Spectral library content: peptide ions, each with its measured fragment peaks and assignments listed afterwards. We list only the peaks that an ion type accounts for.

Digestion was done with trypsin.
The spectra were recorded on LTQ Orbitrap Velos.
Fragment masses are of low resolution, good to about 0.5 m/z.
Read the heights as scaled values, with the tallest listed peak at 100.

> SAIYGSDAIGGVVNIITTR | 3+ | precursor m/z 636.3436
878.47,26 b9
875.06,35 y17++
818.61,97 y16++
817.58,33 y7 isotope
816.55,100 y7
717.47,51 y6
709.50,93 b15++
700.46,27 y6-NH3 or b15-H2O++
603.34,35 y5
546.33,27 b12++
490.36,64 y4
377.26,68 y3
Confidence in the match: almost certain, 99%

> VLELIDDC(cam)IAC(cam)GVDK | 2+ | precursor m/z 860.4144
1458.60,20 b13
1266.53,20 y11 isotope
1265.41,39 y11
1153.40,47 y10 isotope
1152.43,100 y10
1142.57,20 b10
1072.55,16 b9 isotope
1071.54,24 b9
1037.45,31 y9
922.40,18 y8
762.48,18 y7
754.52,26 y13++
649.32,46 y6
578.29,41 y5
568.35,18 b5
455.23,23 b4
Confidence in the match: almost certain, 99%

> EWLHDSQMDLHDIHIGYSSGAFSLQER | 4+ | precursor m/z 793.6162
1197.01,27 b21++
1081.61,26 y10
994.47,33 y9
907.38,56 y8
890.50,32 y16++
879.49,31 b14++
869.52,23 y23+++
868.35,23 a7
850.43,22 y7
780.41,59 y6 isotope
779.39,96 y6
754.40,24 b12++
651.38,28 y12++
633.33,24 y5 isotope
632.33,100 y5
545.35,43 y4
432.22,48 y3
Confidence in the match: almost certain, 99%